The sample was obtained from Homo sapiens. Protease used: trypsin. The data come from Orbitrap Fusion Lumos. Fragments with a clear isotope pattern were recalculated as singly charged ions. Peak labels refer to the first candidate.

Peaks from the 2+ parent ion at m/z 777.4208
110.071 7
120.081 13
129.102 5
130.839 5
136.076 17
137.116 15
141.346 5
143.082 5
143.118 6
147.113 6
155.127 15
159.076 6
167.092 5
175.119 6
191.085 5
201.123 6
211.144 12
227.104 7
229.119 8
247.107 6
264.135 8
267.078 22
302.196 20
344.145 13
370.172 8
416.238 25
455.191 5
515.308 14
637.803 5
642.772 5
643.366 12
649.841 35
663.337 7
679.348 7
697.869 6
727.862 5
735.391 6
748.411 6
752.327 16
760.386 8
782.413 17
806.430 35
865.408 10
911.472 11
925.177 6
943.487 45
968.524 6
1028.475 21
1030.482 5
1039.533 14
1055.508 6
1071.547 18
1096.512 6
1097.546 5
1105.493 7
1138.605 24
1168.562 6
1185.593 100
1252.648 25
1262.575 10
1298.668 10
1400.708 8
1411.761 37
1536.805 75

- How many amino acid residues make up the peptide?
  Number of residues: 13.

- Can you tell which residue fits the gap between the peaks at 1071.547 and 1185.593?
  gap=114.046; residue=asparagine (N); residue mass=114.043

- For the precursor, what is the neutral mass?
  1552.827 Da, from (m/z − 1.00728) × 2.

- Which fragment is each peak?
  imm(H) at 110.071, imm(F) at 120.081, imm(Y) at 136.076, y1-H2O at 137.116, b2 at 143.082, y1 at 155.127, y2 at 302.196, y3 at 416.238, y4 at 515.308, y5 at 643.366, y10++ at 649.841, y11-NH3++ at 697.869, b7 at 748.411, y6 at 806.430, b8 at 911.472, y7 at 943.487, b9 at 1039.533, y8 at 1071.547, b10 at 1138.605, y9-NH3 at 1168.562, y9 at 1185.593, b11 at 1252.648, y10 at 1298.668, y11 at 1411.761

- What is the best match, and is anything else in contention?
  1) AALLNQHYQVNFK(+8) 99%

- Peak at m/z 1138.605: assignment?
  At m/z 1138.605 the ion is b10, which denotes the first 10 residues (AALLNQHYQV), charge 1+.

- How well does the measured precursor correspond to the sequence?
  Calc. m/z 777.4194, error +1.9 ppm.